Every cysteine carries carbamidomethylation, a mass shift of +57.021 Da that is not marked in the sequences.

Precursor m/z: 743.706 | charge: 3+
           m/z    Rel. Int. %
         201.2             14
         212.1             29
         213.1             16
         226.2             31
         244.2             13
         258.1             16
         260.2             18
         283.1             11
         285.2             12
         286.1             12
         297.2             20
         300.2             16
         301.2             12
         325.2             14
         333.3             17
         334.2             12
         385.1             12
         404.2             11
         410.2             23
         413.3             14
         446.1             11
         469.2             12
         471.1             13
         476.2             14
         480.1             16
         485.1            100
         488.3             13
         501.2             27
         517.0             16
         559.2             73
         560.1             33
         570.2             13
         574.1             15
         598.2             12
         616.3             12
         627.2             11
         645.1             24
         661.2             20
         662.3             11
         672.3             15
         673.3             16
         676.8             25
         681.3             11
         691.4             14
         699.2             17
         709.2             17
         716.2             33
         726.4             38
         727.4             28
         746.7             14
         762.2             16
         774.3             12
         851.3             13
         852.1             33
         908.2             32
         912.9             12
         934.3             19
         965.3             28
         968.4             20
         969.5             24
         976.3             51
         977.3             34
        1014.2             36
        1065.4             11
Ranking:
- RTAGDCLSDIGDPQAIPAMIK | 99%
Molecular formula: C93H157N27O32S2 | Matched intensity: 26% | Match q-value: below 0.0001 | Measured neutral mass: 2228.096 Da | Stretches of unproven order: R1-T2, A3-D5, S8-D9, I10-G11, P13-A15, P17-M19, I20-K21
Ions assigned: 258.1 [b2]; 260.2 [y2]; 501.2 [b5]; 559.2 [y5]; 560.1 [y5 M+1]; 574.1 [b11++]; 627.2 [y12++]; 661.2 [b6]; 672.3 [y6]; 774.3 [b7]; 968.4 [y9]; 976.3 [b9]; 977.3 [b9 M+1]

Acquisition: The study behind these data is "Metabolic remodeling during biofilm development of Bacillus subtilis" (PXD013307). The sample is from Bacillus subtilis subsp. subtilis NCIB 3610 = ATCC 6051 = DSM 10. Conditions of this sample: strain: NCIB 3610; material: pellicle biofilm cells; time: 28 h. Digestion protease: trypsin. The method of fragmentation was HCD. Expect fragment mass errors of up to 0.5 m/z.